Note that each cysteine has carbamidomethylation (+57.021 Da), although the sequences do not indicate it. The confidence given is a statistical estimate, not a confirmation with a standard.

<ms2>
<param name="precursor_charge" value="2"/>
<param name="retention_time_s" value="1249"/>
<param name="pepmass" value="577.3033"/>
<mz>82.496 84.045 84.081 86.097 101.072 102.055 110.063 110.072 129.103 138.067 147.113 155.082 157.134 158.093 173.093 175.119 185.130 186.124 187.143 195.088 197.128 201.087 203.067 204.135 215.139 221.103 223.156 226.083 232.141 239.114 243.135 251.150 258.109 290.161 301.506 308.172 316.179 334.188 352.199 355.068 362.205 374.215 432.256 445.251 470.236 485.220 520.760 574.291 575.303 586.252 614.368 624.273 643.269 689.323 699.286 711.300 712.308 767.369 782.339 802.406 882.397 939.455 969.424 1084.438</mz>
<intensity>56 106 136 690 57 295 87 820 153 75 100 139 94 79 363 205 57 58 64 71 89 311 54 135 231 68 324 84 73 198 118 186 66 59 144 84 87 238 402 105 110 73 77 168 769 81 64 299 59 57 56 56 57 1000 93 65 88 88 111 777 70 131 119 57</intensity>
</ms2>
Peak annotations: 175.119 y1 +R | 374.215 y4 +GAA | 445.251 y5 +A | 574.291 y6 +E | 689.323 y7 +D | 802.406 y8 +I | 470.236 y9++ +H | 520.760 y10++ +T | 215.139 b2 +LT | 352.199 b3 +H | 158.093 y1-NH3 | 197.128 b2-H2O | 334.188 b3-H2O | 187.143 a2 | 173.093 internal-EA-CO | 201.087 internal-EA | 221.103 internal-TH-H2O | 223.156 internal-HI-CO | 239.114 internal-TH | 251.150 internal-HI | 258.109 internal-EAG | 84.045 imm. E-H2O | 86.097 imm. L/I | 102.055 imm. E | 110.072 imm. H
Putative IDs:
* LTHIDEAGAAR - near certain, 99%
Calculated mass: 1152.5887 Da
Matched intensity: 70%
Bonds covered: 8 of 10
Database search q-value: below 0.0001
Order not shown by the fragments: G8-A10

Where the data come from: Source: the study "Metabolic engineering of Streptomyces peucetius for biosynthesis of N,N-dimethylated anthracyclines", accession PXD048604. Species sampled: Streptomyces peucetius subsp. caesius. The industrial Streptomyces peucetius strain G001 was engineered with aclarubicin and rhodomycin pathway genes and a dnrS deletion to produce N,N-dimethylated anthracyclines. Label-free quantitative proteomics of the engineered strain MAG304, grown in E1 medium and harvested after 2, 3 or 4 days, was used to check whether the P450 DoxA is abundant enough. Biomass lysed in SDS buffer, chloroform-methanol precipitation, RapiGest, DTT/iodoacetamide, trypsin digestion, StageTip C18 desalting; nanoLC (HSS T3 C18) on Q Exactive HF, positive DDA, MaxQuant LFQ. Enzymatic digestion was performed using trypsin. The measurements used Q Exactive HF as the mass spectrometer and HCD for fragmentation.